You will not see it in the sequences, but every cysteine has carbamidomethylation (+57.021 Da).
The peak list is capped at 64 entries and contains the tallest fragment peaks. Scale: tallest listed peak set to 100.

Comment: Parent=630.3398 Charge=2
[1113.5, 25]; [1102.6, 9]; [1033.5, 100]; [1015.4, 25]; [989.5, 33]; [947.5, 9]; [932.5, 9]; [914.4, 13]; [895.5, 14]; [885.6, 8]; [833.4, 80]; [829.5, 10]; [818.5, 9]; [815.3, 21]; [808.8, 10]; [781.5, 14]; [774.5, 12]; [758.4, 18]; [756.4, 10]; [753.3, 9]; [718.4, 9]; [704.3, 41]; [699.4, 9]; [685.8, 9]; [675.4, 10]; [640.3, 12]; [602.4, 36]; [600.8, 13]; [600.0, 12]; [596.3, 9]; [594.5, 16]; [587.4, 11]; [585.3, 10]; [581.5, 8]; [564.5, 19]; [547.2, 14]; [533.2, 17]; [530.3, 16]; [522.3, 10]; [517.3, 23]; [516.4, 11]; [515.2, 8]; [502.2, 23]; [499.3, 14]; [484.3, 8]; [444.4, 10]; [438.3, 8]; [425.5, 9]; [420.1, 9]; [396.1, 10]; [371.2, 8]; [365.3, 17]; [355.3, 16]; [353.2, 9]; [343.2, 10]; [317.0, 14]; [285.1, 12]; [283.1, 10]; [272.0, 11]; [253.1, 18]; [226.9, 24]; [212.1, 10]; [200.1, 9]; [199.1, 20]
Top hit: IITVESDHFAK (confidence 0.99)
Mods: none
Intensity explained: 37%
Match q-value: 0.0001
Source protein: CCT-beta (CGC20_32745, A0A3S7X0N9)
Measured neutral mass: 1258.665 Da
Fragment assignments: 199.1 [a2], 365.3 [y3], 484.3 [y4-H2O], 502.2 [y4], 517.3 [y9++], 704.3 [y6], 758.4 [b7], 833.4 [y7], 895.5 [b8], 914.4 [y8-H2O], 932.5 [y8], 1033.5 [y9], 1113.5 [b10]

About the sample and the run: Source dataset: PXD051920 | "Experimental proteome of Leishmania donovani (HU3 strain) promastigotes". Species of origin: Leishmania donovani. The sample: strain: HU3; material: promastigote cells; time: mid-logarithmic growth phase; medium: RPMI with 10% fetal bovine serum and hemin. For digestion, trypsin was used. The spectra were recorded on LTQ Orbitrap Velos. Fragments were measured at unit resolution, so match them within 0.5 m/z.